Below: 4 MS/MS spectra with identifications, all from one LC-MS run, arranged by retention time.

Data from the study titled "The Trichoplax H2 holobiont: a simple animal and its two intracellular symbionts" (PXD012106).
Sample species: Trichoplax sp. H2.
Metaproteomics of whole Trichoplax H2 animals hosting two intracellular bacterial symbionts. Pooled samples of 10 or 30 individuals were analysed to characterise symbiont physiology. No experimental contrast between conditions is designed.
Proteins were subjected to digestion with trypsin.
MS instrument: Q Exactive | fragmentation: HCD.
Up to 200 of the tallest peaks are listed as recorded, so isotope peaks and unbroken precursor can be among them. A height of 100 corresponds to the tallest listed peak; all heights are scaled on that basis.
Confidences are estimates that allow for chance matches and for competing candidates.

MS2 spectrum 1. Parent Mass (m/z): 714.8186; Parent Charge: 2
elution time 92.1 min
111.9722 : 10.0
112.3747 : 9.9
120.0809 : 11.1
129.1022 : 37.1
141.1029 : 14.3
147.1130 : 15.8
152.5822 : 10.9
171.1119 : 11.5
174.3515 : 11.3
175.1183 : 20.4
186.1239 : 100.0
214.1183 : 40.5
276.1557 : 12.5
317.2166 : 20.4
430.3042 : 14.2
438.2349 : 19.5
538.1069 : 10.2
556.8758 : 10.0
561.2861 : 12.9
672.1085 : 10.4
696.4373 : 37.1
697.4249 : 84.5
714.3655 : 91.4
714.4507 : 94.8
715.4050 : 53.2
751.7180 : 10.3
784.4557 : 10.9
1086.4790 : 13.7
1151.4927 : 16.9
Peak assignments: y1 (147.1130), y2 (276.1557), y5 (561.2861), y9 (1086.4790), b2 (214.1183), y1-18 (129.1022), a2 (186.1239)
Proposed peptide: NVETM(+15.99)NYGDIEK
Estimated probability: 90%

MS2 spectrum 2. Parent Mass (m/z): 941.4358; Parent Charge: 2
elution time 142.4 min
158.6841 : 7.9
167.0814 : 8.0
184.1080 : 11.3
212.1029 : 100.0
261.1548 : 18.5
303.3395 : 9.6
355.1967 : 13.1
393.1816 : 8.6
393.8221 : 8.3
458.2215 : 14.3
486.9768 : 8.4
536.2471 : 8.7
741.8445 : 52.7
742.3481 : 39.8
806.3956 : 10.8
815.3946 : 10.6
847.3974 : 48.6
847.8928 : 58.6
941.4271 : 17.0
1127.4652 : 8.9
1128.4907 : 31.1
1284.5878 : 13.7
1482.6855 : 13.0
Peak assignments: y2 (261.1548), y10 (1128.4907), y12 (1284.5878), y14 (1482.6855), y14(2+) (741.8445), y16(2+) (847.3974), y16-64(2+) (815.3946), precursor(2+) (941.4271), internal PTGV (355.1967), y14(2+) isotope (742.3481), y16(2+) isotope (847.8928)
Proposed peptide: TSPNPTGVFDM(+15.99)NSGTVNK
Estimated probability: 90%

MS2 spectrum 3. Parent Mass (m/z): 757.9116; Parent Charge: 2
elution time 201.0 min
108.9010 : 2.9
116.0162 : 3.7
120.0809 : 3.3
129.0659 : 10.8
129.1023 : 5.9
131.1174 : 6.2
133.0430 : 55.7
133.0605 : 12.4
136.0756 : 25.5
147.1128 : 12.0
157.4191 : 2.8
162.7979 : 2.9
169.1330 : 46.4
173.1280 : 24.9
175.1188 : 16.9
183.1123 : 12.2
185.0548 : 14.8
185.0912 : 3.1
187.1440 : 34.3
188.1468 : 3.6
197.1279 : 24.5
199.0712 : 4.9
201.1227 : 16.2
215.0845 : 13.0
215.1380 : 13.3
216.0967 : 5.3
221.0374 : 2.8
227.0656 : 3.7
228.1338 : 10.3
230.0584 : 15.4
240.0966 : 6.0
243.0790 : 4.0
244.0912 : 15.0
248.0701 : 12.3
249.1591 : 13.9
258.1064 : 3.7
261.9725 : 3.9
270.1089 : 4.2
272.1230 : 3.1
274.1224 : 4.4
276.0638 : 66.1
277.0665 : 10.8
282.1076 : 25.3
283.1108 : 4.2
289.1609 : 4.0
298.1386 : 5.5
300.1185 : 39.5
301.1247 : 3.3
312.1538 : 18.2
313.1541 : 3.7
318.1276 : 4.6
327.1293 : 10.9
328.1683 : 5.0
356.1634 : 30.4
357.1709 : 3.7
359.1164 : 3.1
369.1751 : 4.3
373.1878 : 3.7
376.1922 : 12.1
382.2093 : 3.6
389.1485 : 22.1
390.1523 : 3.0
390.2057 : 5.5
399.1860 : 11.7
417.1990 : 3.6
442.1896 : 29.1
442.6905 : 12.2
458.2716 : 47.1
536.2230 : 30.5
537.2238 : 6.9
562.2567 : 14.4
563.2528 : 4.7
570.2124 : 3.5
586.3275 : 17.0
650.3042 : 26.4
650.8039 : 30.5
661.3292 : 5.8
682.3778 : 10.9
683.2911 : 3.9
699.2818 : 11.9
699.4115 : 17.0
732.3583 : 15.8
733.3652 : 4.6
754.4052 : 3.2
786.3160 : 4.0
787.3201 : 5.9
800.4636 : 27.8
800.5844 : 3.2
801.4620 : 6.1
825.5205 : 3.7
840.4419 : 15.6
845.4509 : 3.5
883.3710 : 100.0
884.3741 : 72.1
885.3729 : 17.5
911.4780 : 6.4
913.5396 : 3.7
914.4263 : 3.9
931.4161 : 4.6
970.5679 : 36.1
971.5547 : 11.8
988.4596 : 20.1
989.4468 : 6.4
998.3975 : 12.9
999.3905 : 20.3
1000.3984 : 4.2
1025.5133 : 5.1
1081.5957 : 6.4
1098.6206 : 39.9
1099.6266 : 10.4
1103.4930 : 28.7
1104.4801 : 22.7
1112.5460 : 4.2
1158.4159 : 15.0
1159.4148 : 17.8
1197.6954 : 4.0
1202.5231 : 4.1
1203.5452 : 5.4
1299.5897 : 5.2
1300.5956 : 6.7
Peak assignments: y1 (175.1188), y4 (458.2716), y5 (586.3275), y6 (699.4115), y7 (800.4636), y8 (913.5396), y9 (970.5679), y10 (1098.6206), y11 (1197.6954), b3 (318.1276), b4 (417.1990), y6-17 (682.3778), y10-17 (1081.5957), b2-18 (199.0712), b3-18 (300.1185), b4-18 (399.1860), b9-18 (911.4780), b3-18 isotope (301.1247), y7 isotope (801.4620), y10 isotope (1099.6266)
Proposed peptide: DTTVQGLTLQPSVR
Estimated probability: 99%

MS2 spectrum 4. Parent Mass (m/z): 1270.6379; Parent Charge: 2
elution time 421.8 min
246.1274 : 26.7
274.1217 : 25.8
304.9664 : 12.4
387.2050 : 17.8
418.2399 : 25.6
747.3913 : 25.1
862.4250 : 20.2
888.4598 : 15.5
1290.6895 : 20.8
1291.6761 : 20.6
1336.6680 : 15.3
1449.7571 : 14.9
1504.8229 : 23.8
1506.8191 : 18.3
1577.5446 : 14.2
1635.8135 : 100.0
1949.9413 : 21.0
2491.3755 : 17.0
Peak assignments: y4 (418.2399), y7 (747.3913), y8 (862.4250), y12 (1336.6680), y13 (1449.7571), y15 (1635.8135), b2 (274.1217), b3 (387.2050), a2 (246.1274)
Proposed peptide: C(+57.02)LIGFSNIGELDFIVDSIEGSVR
Estimated probability: 90%